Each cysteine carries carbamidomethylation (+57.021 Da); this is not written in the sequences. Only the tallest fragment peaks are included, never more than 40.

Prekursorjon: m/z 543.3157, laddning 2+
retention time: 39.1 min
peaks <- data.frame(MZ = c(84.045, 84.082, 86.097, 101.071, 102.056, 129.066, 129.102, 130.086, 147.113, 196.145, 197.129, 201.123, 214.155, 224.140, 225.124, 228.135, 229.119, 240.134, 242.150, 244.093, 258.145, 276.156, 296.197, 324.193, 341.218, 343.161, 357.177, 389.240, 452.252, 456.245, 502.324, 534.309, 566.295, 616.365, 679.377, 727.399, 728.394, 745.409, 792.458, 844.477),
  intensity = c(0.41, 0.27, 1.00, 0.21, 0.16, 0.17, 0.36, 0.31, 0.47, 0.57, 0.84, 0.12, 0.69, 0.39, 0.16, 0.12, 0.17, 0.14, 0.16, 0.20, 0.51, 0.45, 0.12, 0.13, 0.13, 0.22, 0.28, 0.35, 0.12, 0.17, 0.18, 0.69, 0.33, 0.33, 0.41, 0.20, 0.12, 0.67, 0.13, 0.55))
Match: QLVENLIEK
Certainty: 99%
Molecular formula: C48H84N12O16 | Precursor error: +3.7 ppm | Intensity explained: 85% | Backbone bonds with an ion: 7 of 8 | Precursor neutral mass: 1084.617 Da
Ions assigned:
86.097,L/I immonium
214.155,a2
534.309,parent-H2O^2
745.409,y6
844.477,y7
258.145,y2-H2O
147.113,y1
276.156,y2
84.045,E-H2O immonium
679.377,b6-H2O
224.140,b2-H2O
129.102,y1-H2O
389.240,y3
566.295,b5-H2O
616.365,y5
130.086,y1-NH3
357.177,int. ENL
84.082,K-NH3 immonium
343.161,int. VEN
101.071,a1
727.399,y6-H2O
244.093,int. EN
502.324,y4
456.245,int. LVEN
229.119,int. VE
242.150,b2
225.124,b2-NH3
102.056,E immonium
341.218,b3
324.193,b3-NH3
792.458,b7-H2O
452.252,b4-H2O
201.123,int. VE-CO
228.135,int. NL

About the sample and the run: The peptides result from digestion with trypsin. The method of fragmentation was HCD.